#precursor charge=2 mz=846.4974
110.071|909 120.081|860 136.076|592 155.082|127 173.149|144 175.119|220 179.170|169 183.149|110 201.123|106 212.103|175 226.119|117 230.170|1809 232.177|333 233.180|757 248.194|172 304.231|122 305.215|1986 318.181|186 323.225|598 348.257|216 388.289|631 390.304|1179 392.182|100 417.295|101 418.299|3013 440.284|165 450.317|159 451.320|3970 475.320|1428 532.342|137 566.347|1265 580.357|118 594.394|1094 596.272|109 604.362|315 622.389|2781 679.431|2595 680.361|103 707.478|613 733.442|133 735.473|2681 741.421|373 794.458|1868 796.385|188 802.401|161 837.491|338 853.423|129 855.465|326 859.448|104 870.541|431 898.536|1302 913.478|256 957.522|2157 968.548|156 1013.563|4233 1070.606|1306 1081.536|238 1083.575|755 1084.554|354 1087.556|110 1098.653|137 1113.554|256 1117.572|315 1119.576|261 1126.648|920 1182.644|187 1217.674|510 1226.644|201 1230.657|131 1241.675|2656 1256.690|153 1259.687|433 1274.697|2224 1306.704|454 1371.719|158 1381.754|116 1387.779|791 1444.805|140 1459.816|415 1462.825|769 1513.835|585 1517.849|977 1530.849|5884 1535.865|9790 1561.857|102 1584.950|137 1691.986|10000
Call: (tmtpro)-LGFLYDLDK(tmtpro)
Match confidence: 0.99
Modified residues: a TMTpro tag on the N-terminus and a TMTpro tag on K9
Chemical formula: C68[13C]14H128N12[15N]4O21
Precursor mass error: +0.7 ppm
Share of listed intensity explained: 61%
Bonds covered: 8 of 8
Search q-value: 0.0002
Protein match: Rho family-interacting cell polarization regulator 1 (Ripor1, Q4FZU8)
Precursor neutral mass: 1690.980 Da
Order not fixed by the main ion series: none
Fragment ions: 120.081 = imm. F, 136.076 = imm. Y, 305.215 = whole tag, 318.181 = int GFL, 390.304 = a1+, 392.182 = int LYD, 418.299 = b1+, 451.320 = y1+, 475.320 = b2+, 566.347 = y2+, 594.394 = a3+, 622.389 = b3+, 679.431 = y3+, 707.478 = a4+, 735.473 = b4+, 794.458 = y4+, 837.491 = precursor-H2O++, 870.541 = a5+, 898.536 = b5+, 957.522 = y5+, 1013.563 = b6+, 1070.606 = y6+, 1098.653 = a7+, 1126.648 = b7+, 1217.674 = y7+, 1241.675 = b8+, 1256.690 = y8-H2O+, 1274.697 = y8+, 1691.986 = precursor+

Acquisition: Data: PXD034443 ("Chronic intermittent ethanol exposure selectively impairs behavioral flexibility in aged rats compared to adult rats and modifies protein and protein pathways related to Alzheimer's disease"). This one is from Rattus norvegicus. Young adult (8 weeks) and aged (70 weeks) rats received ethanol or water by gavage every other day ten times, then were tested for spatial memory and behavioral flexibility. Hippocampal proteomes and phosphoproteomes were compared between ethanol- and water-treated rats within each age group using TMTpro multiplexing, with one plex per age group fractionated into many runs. Recorded for this sample: material: hippocampus; time: young adult (8 weeks old at start); tmt mix: ethanol gavage and water gavage rats; fraction: 14. The digesting enzyme was trypsin. Instrument used: Q Exactive HF.